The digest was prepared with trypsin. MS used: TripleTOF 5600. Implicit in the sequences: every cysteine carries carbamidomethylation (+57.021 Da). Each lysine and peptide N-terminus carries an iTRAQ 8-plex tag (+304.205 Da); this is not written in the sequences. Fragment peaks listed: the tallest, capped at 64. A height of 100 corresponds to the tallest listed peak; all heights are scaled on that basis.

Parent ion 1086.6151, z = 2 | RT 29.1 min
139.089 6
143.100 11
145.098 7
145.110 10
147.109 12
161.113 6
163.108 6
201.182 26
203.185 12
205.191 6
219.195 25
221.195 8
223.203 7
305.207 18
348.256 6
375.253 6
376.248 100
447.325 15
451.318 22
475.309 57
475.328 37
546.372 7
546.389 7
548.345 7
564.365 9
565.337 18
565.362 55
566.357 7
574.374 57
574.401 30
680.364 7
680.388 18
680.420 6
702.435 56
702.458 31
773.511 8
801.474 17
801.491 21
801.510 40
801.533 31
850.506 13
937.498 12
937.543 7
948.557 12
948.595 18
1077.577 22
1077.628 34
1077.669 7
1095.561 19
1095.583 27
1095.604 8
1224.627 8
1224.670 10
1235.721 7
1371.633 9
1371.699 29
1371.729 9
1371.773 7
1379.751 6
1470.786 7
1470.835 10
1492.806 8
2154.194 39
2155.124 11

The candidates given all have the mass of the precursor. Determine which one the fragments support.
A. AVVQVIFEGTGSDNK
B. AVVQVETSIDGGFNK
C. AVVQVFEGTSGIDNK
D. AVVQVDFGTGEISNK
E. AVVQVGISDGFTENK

The peptide is AVVQVFEGTSGIDNK (C). The b and y ions that match come to 10 for A, 8 for B, 17 for C, 8 for D and 8 for E.

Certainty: 0.99
Explained peaks:
- 451.32: y1+
- 565.36: y2+
- 680.39: y3+
- 850.51: y5+
- 937.54: y6+
- 1095.60: y8+
- 1224.63: y9+
- 1371.70: y10+
- 1470.79: y11+
- 376.25: b1+
- 475.31: b2+
- 702.44: b4+
- 801.51: b5+
- 948.60: b6+
- 1077.63: b7+
- 1379.75: b11+
- 1492.81: b12+
- 548.35: y2-NH3+
- 1077.58: y8-H2O+
- 348.26: a1+
- 447.33: a2+
- 546.39: a3+